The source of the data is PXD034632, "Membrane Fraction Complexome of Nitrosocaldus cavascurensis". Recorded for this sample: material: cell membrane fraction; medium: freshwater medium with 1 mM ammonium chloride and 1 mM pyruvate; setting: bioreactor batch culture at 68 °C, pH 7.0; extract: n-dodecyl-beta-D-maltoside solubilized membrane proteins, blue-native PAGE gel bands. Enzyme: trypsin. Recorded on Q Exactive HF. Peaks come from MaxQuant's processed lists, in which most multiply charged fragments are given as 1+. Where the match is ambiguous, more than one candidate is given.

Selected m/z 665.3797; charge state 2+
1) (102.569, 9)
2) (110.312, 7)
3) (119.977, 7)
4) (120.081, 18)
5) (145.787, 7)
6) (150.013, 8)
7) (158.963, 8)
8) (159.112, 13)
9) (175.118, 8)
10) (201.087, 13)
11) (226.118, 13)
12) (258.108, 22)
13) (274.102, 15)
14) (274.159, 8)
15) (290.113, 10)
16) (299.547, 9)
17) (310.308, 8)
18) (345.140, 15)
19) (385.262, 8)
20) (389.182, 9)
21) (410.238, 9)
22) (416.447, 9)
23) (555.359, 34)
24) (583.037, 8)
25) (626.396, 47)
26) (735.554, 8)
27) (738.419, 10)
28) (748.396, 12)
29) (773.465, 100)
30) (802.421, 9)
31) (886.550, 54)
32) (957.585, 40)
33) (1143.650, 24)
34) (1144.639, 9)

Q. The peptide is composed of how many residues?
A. Residue count: 13.

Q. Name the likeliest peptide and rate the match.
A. VSGEALFAPLGLR
Confidence: 99%

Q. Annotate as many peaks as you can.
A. immonium F (120.081); a2 (159.112); y1 (175.118); EA internal (201.087); b3-H2O (226.118); GEA internal (258.108); SGE internal (274.102); SGEA internal (345.140); y5 (555.359); y6 (626.396); y7 (773.465); y8 (886.550); y9 (957.585); y11 (1143.650)

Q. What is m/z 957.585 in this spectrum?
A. The ion observed at m/z 957.585 is y9. It represents the last 9 residues (ALFAPLGLR), charge 1+.